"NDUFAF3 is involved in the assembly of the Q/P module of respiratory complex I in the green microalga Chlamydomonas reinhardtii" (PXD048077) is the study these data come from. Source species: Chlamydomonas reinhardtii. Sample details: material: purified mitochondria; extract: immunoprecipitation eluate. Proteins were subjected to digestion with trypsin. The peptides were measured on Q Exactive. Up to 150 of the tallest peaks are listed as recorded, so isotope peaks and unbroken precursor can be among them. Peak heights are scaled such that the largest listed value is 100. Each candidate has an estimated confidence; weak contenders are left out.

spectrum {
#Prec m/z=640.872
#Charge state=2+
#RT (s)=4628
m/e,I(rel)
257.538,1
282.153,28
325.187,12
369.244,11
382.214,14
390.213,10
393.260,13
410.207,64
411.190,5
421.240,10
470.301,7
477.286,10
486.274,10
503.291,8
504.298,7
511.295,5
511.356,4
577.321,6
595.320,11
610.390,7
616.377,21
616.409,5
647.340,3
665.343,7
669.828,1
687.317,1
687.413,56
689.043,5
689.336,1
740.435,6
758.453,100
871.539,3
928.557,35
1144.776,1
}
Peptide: (-17.03)-QGLAGLAALLQSR
Chance of being right: 0.99
PTMs: cyclisation to pyroglutamate on the N-terminus | Chemical formula: C56H97N17O17 | Share of listed intensity explained: 64% | Bonds covered: 7 of 12 | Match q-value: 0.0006 | Protein match: NADPH:adrenodoxin oxidoreductase, mitochondrial (CHLRE_13g562550v5, A0A2K3CZ17) | Protein positions: 482-494 | Measured neutral mass: 1279.729 Da
Annotation: y7 (758.45); b5 (410.21); y6 (687.41); y9 (928.56); y5 (616.38); y3 (390.21); y4-17 (486.27); y4 (503.29); y7-18 (740.44); b8-18 (647.34); y8 (871.54)